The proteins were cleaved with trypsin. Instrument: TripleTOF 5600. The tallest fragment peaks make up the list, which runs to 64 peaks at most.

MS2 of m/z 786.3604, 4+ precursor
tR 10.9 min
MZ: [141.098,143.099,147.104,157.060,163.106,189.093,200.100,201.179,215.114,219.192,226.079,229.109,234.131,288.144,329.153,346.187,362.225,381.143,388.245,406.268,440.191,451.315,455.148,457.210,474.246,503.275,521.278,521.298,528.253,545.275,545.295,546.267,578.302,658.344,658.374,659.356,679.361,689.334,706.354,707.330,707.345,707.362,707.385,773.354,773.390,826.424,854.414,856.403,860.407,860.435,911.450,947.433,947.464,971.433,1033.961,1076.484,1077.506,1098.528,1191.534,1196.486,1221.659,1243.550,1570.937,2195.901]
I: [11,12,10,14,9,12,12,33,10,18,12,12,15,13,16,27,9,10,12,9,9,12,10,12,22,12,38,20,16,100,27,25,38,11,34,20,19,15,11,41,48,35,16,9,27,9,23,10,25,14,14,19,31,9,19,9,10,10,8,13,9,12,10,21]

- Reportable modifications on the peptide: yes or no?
  Yes, this peptide carries an iTRAQ 8-plex tag on the N-terminus.

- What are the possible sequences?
  - (itraq8)-TDGEFQDNNLRENNDESSDIAQNRG: near certain

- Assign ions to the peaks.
  215.114: y2-NH3; 229.109: y4-NH3(2+); 329.153: y3-NH3; 346.187: y3; 406.268: b1; 457.210: y4-NH3; 474.246: y4; 503.275: b2-H2O; 521.278: b2; 528.253: y5-NH3; 545.275: y5; 578.302: b3; 658.374: y6; 679.361: a4; 689.334: b4-H2O; 707.345: b4; 773.390: y7; 826.424: a5; 854.414: b5; 860.435: y8; 947.464: y9; 1033.961: b15(2+); 1076.484: y10; 1191.534: y11